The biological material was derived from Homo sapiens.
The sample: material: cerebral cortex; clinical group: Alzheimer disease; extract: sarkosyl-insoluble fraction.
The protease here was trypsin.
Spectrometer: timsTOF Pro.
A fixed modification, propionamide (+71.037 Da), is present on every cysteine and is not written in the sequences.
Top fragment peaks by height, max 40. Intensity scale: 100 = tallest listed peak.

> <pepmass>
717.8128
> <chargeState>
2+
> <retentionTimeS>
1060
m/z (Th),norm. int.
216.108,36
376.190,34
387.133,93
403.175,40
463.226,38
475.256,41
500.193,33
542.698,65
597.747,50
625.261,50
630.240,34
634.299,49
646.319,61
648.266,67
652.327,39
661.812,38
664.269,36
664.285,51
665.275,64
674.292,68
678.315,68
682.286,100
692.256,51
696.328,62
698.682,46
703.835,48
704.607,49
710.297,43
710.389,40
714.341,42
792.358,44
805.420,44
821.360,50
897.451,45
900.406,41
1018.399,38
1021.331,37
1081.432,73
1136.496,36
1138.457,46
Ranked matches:
1) APQGCSGVDECAR, 90%
Molecular formula: C55H91N19O22S2 | Calculated monoisotopic mass: 1433.6027 Da | Intensity explained: 17% | Taxon: Homo sapiens | Precursor neutral mass: 1433.611 Da | Order taken from the database: P2-Q3, C5-V8, D9-R13
Assignments: 403.175 = y3-NH3; 625.261 = y11-NH3 2+; 664.269 = y5; 682.286 = y12 2+; 1081.432 = y9; 1138.457 = y10